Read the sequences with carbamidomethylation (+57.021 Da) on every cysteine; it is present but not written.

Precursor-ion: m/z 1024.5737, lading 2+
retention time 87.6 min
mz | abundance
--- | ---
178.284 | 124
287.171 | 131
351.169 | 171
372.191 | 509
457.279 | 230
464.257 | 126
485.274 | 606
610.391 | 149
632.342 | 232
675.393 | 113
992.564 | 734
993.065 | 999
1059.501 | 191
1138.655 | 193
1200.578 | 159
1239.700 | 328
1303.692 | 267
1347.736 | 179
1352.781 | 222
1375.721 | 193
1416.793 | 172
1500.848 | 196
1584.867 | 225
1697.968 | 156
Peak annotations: y3 +GM(+15.99)K 351.169 | y4 +L 464.257 | y12 1303.692 | y13 +L 1416.793 | b3 +(-17.03)-QFL 372.191 | b4 +L 485.274 | b5 +F 632.342 | b14 1584.867 | b15 +L 1697.968 | y3-CH4SO 287.171 | y6-CH4SO 610.391 | y11-CH4SO 1138.655 | y12-CH4SO 1239.700 | y13-CH4SO 1352.781 | a4 457.279 | parent-CH4SO^2+ 992.564 | parent-CH4SO^2+ iso1 993.065
Possible identities:
- (-17.03)-QFLLFLTGSDRIPILGM(+15.99)K	0.90
Mods: cyclisation to pyroglutamate on the N-terminus and oxidation on M17; Theoretical neutral mass: 2047.1176 Da; Error: +7.4 ppm; Bond coverage: 6 of 17; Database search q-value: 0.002; Protein: Probable E3 ubiquitin-protein ligase HERC4 (Herc4, Q6PAV2); Taxon: Mus musculus; Precursor neutral mass: 2047.133 Da; Stretches of unproven order: Q1-L3, T7-I14, G16-K18

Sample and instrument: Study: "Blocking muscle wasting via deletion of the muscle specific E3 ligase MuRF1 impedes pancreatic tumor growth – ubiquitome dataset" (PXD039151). Sample source (organism): Mus musculus. Experimental condition: material: tibialis anterior muscle (pooled); extract: diGly (K-ε-GG) ubiquitin remnant peptide enrichment. Digestion of the proteins employed trypsin. Mass spectrometer Orbitrap Fusion Lumos, fragmentation HCD.